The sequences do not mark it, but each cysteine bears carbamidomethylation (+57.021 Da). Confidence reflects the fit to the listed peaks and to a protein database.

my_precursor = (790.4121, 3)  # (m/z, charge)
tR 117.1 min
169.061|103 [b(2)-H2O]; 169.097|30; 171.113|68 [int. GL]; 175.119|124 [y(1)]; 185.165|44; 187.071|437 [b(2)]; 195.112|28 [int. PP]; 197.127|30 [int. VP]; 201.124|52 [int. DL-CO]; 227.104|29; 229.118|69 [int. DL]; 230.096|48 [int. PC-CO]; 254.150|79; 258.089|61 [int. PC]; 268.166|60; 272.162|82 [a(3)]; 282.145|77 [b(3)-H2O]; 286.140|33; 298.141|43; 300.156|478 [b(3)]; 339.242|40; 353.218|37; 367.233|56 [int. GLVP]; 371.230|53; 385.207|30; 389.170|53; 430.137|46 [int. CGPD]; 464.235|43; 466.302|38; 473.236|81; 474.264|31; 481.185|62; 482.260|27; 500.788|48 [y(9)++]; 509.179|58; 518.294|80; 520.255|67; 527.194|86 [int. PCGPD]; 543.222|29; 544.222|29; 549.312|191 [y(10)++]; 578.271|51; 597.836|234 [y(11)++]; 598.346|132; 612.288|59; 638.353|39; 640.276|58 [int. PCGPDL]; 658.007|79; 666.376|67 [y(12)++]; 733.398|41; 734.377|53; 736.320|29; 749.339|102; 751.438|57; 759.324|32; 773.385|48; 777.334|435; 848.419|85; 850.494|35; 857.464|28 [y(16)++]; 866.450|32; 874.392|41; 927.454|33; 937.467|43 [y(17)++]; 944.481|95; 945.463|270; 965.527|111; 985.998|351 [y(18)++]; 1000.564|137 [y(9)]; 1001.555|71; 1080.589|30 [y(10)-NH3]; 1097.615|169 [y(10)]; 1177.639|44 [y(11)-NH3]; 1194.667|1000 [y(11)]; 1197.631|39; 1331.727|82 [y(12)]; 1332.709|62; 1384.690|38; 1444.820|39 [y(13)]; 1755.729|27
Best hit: EGLVPCGPDLHPPPGSMIQVLR 99%
Modified residues: only the fixed ones
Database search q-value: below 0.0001
Precursor neutral mass: 2368.214 Da

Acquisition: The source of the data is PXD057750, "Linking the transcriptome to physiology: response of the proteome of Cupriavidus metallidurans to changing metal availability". Organism(s): Cupriavidus metallidurans CH34. Protease used: trypsin. Acquired on Orbitrap Exploris 480 with HCD.